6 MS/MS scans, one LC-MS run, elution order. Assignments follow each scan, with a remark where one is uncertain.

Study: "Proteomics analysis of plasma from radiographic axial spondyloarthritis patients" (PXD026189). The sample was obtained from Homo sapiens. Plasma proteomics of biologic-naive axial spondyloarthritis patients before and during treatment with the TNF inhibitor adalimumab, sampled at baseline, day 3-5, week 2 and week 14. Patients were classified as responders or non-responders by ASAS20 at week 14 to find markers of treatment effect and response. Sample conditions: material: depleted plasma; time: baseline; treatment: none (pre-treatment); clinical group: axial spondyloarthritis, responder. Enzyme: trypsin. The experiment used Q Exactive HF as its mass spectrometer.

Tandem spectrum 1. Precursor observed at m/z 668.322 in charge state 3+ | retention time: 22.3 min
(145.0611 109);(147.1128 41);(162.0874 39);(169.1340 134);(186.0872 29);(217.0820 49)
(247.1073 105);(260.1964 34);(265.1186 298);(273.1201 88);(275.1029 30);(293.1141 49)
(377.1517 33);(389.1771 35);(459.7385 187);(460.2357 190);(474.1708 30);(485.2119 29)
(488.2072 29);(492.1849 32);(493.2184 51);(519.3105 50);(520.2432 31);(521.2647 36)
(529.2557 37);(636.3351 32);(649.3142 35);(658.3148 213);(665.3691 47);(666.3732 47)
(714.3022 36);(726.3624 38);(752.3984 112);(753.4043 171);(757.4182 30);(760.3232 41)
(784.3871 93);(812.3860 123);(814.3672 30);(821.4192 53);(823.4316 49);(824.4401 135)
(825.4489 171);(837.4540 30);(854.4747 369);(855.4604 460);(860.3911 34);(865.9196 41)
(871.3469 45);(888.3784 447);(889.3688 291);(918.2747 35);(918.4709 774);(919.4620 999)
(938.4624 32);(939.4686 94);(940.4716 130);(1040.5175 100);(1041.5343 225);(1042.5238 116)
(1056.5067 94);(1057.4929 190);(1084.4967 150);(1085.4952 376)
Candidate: SGQSEDRQ[Deamidated]PVPGQQM[Oxidation]TLK
Estimated probability: 0.60
Competing matches: SGQSEDRQPVPGQQM[Oxidation]TLK selected as M+1 (0.15); SGQSEDRQPVPGQ[Deamidated]QM[Oxidation]TLK (0.05)
Precursor neutral mass: 2001.944 Da
Peaks accounted for, taking the likeliest candidate:
(145.0611 109) = b2;(147.1128 41) = y1;(162.0874 39) = unknown;(169.1340 134) = unknown;(186.0872 29) = unknown;(217.0820 49) = unknown
(247.1073 105) = unknown;(260.1964 34) = y2;(265.1186 298) = unknown;(273.1201 88) = b3;(275.1029 30) = unknown;(293.1141 49) = unknown
(377.1517 33) = int QM[Oxidation]T;(389.1771 35) = unknown;(459.7385 187) = y8²⁺;(460.2357 190) = y8²⁺ isotope;(474.1708 30) = unknown;(485.2119 29) = unknown
(488.2072 29) = int SEDR;(492.1849 32) = unknown;(493.2184 51) = unknown;(519.3105 50) = unknown;(520.2432 31) = unknown;(521.2647 36) = unknown
(529.2557 37) = unknown;(636.3351 32) = y5;(649.3142 35) = unknown;(658.3148 213) = unknown;(665.3691 47) = unknown;(666.3732 47) = unknown
(714.3022 36) = unknown;(726.3624 38) = unknown;(752.3984 112) = unknown;(753.4043 171) = unknown;(757.4182 30) = y7-CH4SO;(760.3232 41) = b7
(784.3871 93) = unknown;(812.3860 123) = unknown;(814.3672 30) = unknown;(821.4192 53) = y7;(823.4316 49) = unknown;(824.4401 135) = unknown
(825.4489 171) = unknown;(837.4540 30) = unknown;(854.4747 369) = y8-CH4SO;(855.4604 460) = unknown;(860.3911 34) = unknown;(865.9196 41) = y15²⁺
(871.3469 45) = b8-H2O;(888.3784 447) = unknown;(889.3688 291) = b8;(918.2747 35) = unknown;(918.4709 774) = y8;(919.4620 999) = unknown
(938.4624 32) = unknown;(939.4686 94) = unknown;(940.4716 130) = unknown;(1040.5175 100) = unknown;(1041.5343 225) = unknown;(1042.5238 116) = unknown
(1056.5067 94) = unknown;(1057.4929 190) = a10;(1084.4967 150) = unknown;(1085.4952 376) = b10

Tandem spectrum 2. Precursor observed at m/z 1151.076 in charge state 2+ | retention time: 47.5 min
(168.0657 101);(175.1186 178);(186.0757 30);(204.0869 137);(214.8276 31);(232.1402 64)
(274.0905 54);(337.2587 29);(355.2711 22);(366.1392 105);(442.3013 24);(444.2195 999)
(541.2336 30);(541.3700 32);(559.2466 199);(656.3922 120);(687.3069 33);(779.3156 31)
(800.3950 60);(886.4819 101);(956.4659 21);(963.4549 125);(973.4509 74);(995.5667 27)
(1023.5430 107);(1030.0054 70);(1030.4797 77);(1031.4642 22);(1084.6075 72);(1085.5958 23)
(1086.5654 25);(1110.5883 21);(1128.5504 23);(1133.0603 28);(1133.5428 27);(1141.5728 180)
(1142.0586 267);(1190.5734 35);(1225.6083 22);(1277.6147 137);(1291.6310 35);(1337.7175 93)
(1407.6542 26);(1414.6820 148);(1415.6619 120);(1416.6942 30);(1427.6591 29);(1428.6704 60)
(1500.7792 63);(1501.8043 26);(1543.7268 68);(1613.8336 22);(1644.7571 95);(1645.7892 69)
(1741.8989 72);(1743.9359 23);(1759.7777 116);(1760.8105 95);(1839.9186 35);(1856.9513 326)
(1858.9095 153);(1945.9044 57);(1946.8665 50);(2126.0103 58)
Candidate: KLISVDTEHSNIYLQN[Deamidated]GPDR selected as M+1
Estimated probability: 0.90
Competing matches: none close
PTMs: deamidation on N16
Precursor neutral mass: 2300.137 Da (M+1 peak)
Peaks accounted for:
(168.0657 101) = unknown;(175.1186 178) = y1;(186.0757 30) = unknown;(204.0869 137) = unknown;(214.8276 31) = unknown;(232.1402 64) = unknown
(274.0905 54) = unknown;(337.2587 29) = b3-H2O;(355.2711 22) = b3;(366.1392 105) = unknown;(442.3013 24) = b4;(444.2195 999) = y4
(541.2336 30) = y5-H2O;(541.3700 32) = b5;(559.2466 199) = y5;(656.3922 120) = b6;(687.3069 33) = y6;(779.3156 31) = unknown
(800.3950 60) = y7;(886.4819 101) = b8;(956.4659 21) = unknown;(963.4549 125) = y8;(973.4509 74) = y17²⁺;(995.5667 27) = unknown
(1023.5430 107) = b9;(1030.0054 70) = y18²⁺;(1030.4797 77) = unknown;(1031.4642 22) = unknown;(1084.6075 72) = unknown;(1085.5958 23) = unknown
(1086.5654 25) = unknown;(1110.5883 21) = b10;(1128.5504 23) = unknown;(1133.0603 28) = unknown;(1133.5428 27) = unknown;(1141.5728 180) = precursor-H2O²⁺
(1142.0586 267) = precursor-NH3²⁺;(1190.5734 35) = y10;(1225.6083 22) = unknown;(1277.6147 137) = y11;(1291.6310 35) = unknown;(1337.7175 93) = b12
(1407.6542 26) = unknown;(1414.6820 148) = y12;(1415.6619 120) = unknown;(1416.6942 30) = unknown;(1427.6591 29) = unknown;(1428.6704 60) = unknown
(1500.7792 63) = b13;(1501.8043 26) = unknown;(1543.7268 68) = y13;(1613.8336 22) = b14;(1644.7571 95) = y14;(1645.7892 69) = unknown
(1741.8989 72) = b15;(1743.9359 23) = unknown;(1759.7777 116) = y15;(1760.8105 95) = unknown;(1839.9186 35) = b16-NH3;(1856.9513 326) = b16
(1858.9095 153) = unknown;(1945.9044 57) = y17;(1946.8665 50) = unknown;(2126.0103 58) = b19

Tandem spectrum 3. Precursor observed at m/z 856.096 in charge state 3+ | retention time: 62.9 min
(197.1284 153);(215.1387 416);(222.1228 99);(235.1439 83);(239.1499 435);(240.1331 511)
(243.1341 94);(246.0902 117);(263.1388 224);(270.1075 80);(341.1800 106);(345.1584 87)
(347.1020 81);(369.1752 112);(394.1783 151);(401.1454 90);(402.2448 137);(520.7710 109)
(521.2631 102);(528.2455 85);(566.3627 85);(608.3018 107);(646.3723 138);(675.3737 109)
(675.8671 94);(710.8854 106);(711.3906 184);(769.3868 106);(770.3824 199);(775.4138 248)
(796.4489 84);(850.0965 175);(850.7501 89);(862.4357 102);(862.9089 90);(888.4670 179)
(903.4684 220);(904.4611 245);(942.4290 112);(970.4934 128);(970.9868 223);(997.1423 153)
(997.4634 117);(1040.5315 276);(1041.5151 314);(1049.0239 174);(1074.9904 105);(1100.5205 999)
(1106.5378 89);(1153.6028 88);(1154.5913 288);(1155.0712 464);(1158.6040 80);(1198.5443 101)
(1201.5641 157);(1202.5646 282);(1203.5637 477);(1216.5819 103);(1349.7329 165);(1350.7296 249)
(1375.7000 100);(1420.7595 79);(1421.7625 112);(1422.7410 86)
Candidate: QKPDGVFQEDAPVIHQ[Deamidated]EMIGGLR selected as M+1
Estimated probability: 0.75
Competing matches: Q[Deamidated]KPDGVFQEDAPVIHQ[Deamidated]EMIGGLR (0.15)
Precursor neutral mass: 2565.266 Da (M+1 peak)
Peaks accounted for, taking the likeliest candidate:
(197.1284 153) = int PV;(215.1387 416) = unknown;(222.1228 99) = unknown;(235.1439 83) = unknown;(239.1499 435) = b2-H2O;(240.1331 511) = b2-NH3
(243.1341 94) = unknown;(246.0902 117) = unknown;(263.1388 224) = unknown;(270.1075 80) = int PDG;(341.1800 106) = unknown;(345.1584 87) = unknown
(347.1020 81) = unknown;(369.1752 112) = int PDGV;(394.1783 151) = unknown;(401.1454 90) = unknown;(402.2448 137) = y4;(520.7710 109) = unknown
(521.2631 102) = y9²⁺;(528.2455 85) = unknown;(566.3627 85) = unknown;(608.3018 107) = b6-NH3;(646.3723 138) = y6;(675.3737 109) = unknown
(675.8671 94) = y12²⁺;(710.8854 106) = unknown;(711.3906 184) = y13²⁺;(769.3868 106) = unknown;(770.3824 199) = y21³⁺;(775.4138 248) = y7
(796.4489 84) = unknown;(850.0965 175) = precursor-NH3³⁺;(850.7501 89) = unknown;(862.4357 102) = unknown;(862.9089 90) = unknown;(888.4670 179) = unknown
(903.4684 220) = unknown;(904.4611 245) = y8;(942.4290 112) = unknown;(970.4934 128) = unknown;(970.9868 223) = y17²⁺;(997.1423 153) = unknown
(997.4634 117) = unknown;(1040.5315 276) = y19-NH3²⁺;(1041.5151 314) = y9;(1049.0239 174) = y19²⁺;(1074.9904 105) = unknown;(1100.5205 999) = unknown
(1106.5378 89) = y20²⁺;(1153.6028 88) = unknown;(1154.5913 288) = y10;(1155.0712 464) = y21²⁺;(1158.6040 80) = unknown;(1198.5443 101) = b11-NH3
(1201.5641 157) = unknown;(1202.5646 282) = unknown;(1203.5637 477) = unknown;(1216.5819 103) = unknown;(1349.7329 165) = unknown;(1350.7296 249) = y12
(1375.7000 100) = unknown;(1420.7595 79) = unknown;(1421.7625 112) = y13;(1422.7410 86) = unknown

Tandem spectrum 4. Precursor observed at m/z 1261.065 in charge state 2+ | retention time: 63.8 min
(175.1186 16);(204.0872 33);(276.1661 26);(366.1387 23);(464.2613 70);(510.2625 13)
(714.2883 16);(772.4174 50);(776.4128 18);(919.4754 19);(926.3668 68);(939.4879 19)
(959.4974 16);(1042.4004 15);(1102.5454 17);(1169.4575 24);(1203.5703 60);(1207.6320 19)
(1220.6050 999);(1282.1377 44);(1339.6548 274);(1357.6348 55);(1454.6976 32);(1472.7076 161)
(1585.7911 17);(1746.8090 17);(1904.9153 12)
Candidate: SGAGTEDSAC[Carbamidomethyl]IPW[Oxidation]AYYSTVDQVK
Estimated probability: 0.35
Competing matches: none close
Precursor neutral mass: 2520.115 Da
Peaks accounted for:
(175.1186 16) = unknown;(204.0872 33) = unknown;(276.1661 26) = unknown;(366.1387 23) = unknown;(464.2613 70) = unknown;(510.2625 13) = unknown
(714.2883 16) = unknown;(772.4174 50) = unknown;(776.4128 18) = y7;(919.4754 19) = unknown;(926.3668 68) = unknown;(939.4879 19) = y8
(959.4974 16) = unknown;(1042.4004 15) = unknown;(1102.5454 17) = y9;(1169.4575 24) = unknown;(1203.5703 60) = unknown;(1207.6320 19) = unknown
(1220.6050 999) = unknown;(1282.1377 44) = unknown;(1339.6548 274) = unknown;(1357.6348 55) = y11-H2O;(1454.6976 32) = y12-H2O;(1472.7076 161) = y12
(1585.7911 17) = y13;(1746.8090 17) = unknown;(1904.9153 12) = unknown

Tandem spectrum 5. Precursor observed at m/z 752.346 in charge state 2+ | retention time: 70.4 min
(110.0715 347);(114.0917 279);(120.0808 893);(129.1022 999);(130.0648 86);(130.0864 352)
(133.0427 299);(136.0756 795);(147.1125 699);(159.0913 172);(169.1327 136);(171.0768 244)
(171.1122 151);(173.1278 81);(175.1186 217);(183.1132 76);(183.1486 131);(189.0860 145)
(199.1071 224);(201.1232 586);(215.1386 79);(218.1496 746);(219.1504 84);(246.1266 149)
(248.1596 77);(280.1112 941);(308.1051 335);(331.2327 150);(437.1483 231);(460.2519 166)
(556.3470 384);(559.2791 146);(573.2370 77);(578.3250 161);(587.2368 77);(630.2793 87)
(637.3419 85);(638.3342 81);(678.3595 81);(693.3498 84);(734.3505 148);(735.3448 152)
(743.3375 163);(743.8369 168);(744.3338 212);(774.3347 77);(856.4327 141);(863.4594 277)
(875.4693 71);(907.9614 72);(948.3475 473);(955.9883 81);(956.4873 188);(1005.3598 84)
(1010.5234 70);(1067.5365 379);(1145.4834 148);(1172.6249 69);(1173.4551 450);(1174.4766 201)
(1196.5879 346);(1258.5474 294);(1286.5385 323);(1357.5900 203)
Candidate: C[Carbamidomethyl]FEGFGIDGPAIAK plus a sodium ion in place of a proton (+21.982 Da), site not determined
Estimated probability: 0.90
Competing matches: none close
Precursor neutral mass: 1502.677 Da
Peaks accounted for:
(110.0715 347) = unknown;(114.0917 279) = unknown;(120.0808 893) = immonium F;(129.1022 999) = y1-H2O;(130.0648 86) = unknown;(130.0864 352) = y1-NH3
(133.0427 299) = a1;(136.0756 795) = unknown;(147.1125 699) = y1;(159.0913 172) = unknown;(169.1327 136) = unknown;(171.0768 244) = unknown
(171.1122 151) = int GI;(173.1278 81) = unknown;(175.1186 217) = unknown;(183.1132 76) = unknown;(183.1486 131) = unknown;(189.0860 145) = unknown
(199.1071 224) = unknown;(201.1232 586) = y2-NH3;(215.1386 79) = unknown;(218.1496 746) = y2;(219.1504 84) = y2 isotope;(246.1266 149) = unknown
(248.1596 77) = unknown;(280.1112 941) = a2;(308.1051 335) = b2;(331.2327 150) = y3;(437.1483 231) = b3;(460.2519 166) = unknown
(556.3470 384) = y6;(559.2791 146) = unknown;(573.2370 77) = unknown;(578.3250 161) = unknown;(587.2368 77) = unknown;(630.2793 87) = unknown
(637.3419 85) = unknown;(638.3342 81) = unknown;(678.3595 81) = unknown;(693.3498 84) = y7;(734.3505 148) = unknown;(735.3448 152) = unknown
(743.3375 163) = precursor-H2O²⁺;(743.8369 168) = precursor-NH3²⁺;(744.3338 212) = precursor-NH3²⁺ isotope;(774.3347 77) = unknown;(856.4327 141) = unknown;(863.4594 277) = y9
(875.4693 71) = unknown;(907.9614 72) = unknown;(948.3475 473) = b8;(955.9883 81) = unknown;(956.4873 188) = unknown;(1005.3598 84) = b9
(1010.5234 70) = y10;(1067.5365 379) = y11;(1145.4834 148) = unknown;(1172.6249 69) = unknown;(1173.4551 450) = b11;(1174.4766 201) = unknown
(1196.5879 346) = y12;(1258.5474 294) = a12;(1286.5385 323) = b12;(1357.5900 203) = b13

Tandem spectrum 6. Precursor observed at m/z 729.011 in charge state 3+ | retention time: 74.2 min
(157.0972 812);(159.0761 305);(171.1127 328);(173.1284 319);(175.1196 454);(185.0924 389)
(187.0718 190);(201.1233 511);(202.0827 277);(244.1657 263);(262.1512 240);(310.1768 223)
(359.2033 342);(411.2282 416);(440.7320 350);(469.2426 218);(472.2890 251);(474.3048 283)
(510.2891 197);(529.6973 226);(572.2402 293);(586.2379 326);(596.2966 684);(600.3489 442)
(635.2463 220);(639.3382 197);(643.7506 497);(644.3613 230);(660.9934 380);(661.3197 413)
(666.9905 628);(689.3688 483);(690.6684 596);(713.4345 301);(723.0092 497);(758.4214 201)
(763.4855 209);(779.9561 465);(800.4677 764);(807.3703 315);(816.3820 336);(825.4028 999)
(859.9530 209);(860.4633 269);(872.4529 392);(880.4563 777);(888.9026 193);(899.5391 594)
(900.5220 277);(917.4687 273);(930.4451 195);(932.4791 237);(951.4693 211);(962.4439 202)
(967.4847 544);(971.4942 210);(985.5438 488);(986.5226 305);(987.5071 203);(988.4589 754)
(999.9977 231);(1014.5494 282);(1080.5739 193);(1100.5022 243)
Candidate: DAPDHQELNLDVSLQLPSR, carrying a calcium ion in place of two protons (+37.947 Da) at an undetermined site
Estimated probability: 0.90
Competing matches: none close
Precursor neutral mass: 2184.011 Da
Peaks accounted for:
(157.0972 812) = unknown;(159.0761 305) = a2;(171.1127 328) = unknown;(173.1284 319) = unknown;(175.1196 454) = y1;(185.0924 389) = unknown
(187.0718 190) = b2;(201.1233 511) = unknown;(202.0827 277) = unknown;(244.1657 263) = unknown;(262.1512 240) = y2;(310.1768 223) = unknown
(359.2033 342) = y3;(411.2282 416) = unknown;(440.7320 350) = unknown;(469.2426 218) = unknown;(472.2890 251) = y4;(474.3048 283) = unknown
(510.2891 197) = unknown;(529.6973 226) = b9²⁺;(572.2402 293) = unknown;(586.2379 326) = b10²⁺;(596.2966 684) = unknown;(600.3489 442) = y5
(635.2463 220) = b11-NH3²⁺;(639.3382 197) = unknown;(643.7506 497) = b11²⁺;(644.3613 230) = unknown;(660.9934 380) = unknown;(661.3197 413) = unknown
(666.9905 628) = y17³⁺;(689.3688 483) = unknown;(690.6684 596) = y18³⁺;(713.4345 301) = y6;(723.0092 497) = precursor-H2O³⁺;(758.4214 201) = unknown
(763.4855 209) = unknown;(779.9561 465) = unknown;(800.4677 764) = y7;(807.3703 315) = unknown;(816.3820 336) = unknown;(825.4028 999) = y14²⁺
(859.9530 209) = unknown;(860.4633 269) = unknown;(872.4529 392) = unknown;(880.4563 777) = unknown;(888.9026 193) = unknown;(899.5391 594) = y8
(900.5220 277) = unknown;(917.4687 273) = unknown;(930.4451 195) = unknown;(932.4791 237) = unknown;(951.4693 211) = y16²⁺;(962.4439 202) = b17²⁺
(967.4847 544) = unknown;(971.4942 210) = unknown;(985.5438 488) = unknown;(986.5226 305) = unknown;(987.5071 203) = unknown;(988.4589 754) = unknown
(999.9977 231) = y17²⁺;(1014.5494 282) = y9;(1080.5739 193) = unknown;(1100.5022 243) = unknown